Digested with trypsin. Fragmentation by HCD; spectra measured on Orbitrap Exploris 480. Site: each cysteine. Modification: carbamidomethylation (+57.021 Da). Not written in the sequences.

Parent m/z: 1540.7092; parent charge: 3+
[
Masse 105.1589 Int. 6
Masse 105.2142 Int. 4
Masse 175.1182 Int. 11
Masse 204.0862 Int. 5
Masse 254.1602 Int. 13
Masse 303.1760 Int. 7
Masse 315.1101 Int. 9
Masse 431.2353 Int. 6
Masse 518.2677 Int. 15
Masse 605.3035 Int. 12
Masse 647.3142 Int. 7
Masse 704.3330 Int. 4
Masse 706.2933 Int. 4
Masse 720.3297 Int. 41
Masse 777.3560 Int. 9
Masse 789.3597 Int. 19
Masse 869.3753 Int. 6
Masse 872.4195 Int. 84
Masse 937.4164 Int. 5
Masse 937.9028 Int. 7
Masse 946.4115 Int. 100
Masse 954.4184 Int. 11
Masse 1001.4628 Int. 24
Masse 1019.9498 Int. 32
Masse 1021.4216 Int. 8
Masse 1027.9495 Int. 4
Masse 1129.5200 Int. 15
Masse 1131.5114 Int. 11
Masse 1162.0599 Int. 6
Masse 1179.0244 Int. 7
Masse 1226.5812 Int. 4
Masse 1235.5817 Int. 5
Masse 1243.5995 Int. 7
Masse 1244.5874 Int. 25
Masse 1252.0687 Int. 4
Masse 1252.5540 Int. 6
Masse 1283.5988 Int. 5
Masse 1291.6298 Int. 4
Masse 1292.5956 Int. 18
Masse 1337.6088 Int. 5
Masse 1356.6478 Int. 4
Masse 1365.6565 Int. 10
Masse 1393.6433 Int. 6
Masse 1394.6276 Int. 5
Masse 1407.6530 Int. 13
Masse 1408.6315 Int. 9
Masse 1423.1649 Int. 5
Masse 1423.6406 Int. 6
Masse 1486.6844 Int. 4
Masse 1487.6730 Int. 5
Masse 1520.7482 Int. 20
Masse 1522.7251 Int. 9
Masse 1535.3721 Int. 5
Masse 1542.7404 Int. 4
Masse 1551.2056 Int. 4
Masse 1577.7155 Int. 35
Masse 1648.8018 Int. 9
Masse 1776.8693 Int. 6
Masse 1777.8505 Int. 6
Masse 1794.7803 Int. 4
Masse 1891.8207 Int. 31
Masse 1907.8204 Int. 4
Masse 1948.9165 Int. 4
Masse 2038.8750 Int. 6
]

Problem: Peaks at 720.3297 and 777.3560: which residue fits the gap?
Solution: With a residue mass of 57.0215, glycine (G) matches the gap of 57.0263.

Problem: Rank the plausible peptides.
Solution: RPSYTN[Deamidated]GPQEIYIQQGNGIFGM[Oxidation]IFPGCPSTYQEPQESQQR
ID confidence: 0.98

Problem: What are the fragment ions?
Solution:
ion	m/z
y(1)	175.1182
b(2)	254.1602
y(2)	303.1760
int. PGC	315.1101
y(3)	431.2353
y(4)	518.2677
b(5)	605.3035
y(5)	647.3142
b(12)++	704.3330
b(6)	720.3297
b(7)	777.3560
y(13)++	789.3597
y(14)++	869.3753
y(7)	872.4195
y(16)-H2O++	937.4164
y(16)-NH3++	937.9028
y(16)++	946.4115
y(8)	1001.4628
y(17)++	1019.9498
y(9)	1129.5200
b(10)	1131.5114
b(11)-H2O	1226.5812
b(11)	1244.5874
y(21)++	1252.0687
b(23)++	1291.6298
y(10)	1292.5956
b(24)-NH3++	1356.6478
y(11)	1393.6433
b(12)	1407.6530
y(26)++	1486.6844
b(13)	1520.7482
y(13)	1577.7155
b(14)	1648.8018
b(15)	1776.8693
y(15)	1794.7803
y(16)	1891.8207
y(17)	2038.8750